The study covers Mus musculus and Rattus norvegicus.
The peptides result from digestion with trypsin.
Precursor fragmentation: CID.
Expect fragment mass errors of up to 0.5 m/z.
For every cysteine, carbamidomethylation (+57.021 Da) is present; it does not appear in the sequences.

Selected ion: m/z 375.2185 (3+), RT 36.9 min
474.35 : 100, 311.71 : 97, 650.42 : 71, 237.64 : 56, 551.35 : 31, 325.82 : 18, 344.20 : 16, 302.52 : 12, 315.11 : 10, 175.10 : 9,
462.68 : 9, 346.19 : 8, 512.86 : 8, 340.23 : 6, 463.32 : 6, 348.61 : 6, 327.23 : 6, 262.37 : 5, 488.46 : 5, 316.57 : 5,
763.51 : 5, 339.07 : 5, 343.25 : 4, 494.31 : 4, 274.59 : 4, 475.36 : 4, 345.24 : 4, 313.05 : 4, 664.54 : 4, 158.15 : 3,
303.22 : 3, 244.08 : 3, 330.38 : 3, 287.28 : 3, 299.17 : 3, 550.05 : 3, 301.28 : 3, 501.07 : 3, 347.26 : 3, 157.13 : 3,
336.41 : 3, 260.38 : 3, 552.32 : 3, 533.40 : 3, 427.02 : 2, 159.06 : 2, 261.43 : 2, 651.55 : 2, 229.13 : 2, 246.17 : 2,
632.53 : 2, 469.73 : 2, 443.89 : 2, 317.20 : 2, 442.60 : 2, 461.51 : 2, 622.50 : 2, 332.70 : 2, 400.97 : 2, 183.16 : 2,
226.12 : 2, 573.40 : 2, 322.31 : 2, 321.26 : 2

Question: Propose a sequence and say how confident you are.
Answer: VVHASGVIWR (0.99)

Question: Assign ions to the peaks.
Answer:
157.13: y_1-18
158.15: y_1-17
175.10: y_1
237.64: y_3(2+)
325.82: b_7(2+)
343.25: y_2-18
344.20: y_2-17
463.32: y_8(2+)
474.35: y_3
494.31: b_5
512.86: y_9(2+)
551.35: b_6
552.32: b_6 isotope
573.40: y_4
650.42: b_7
651.55: b_7 isotope
763.51: b_8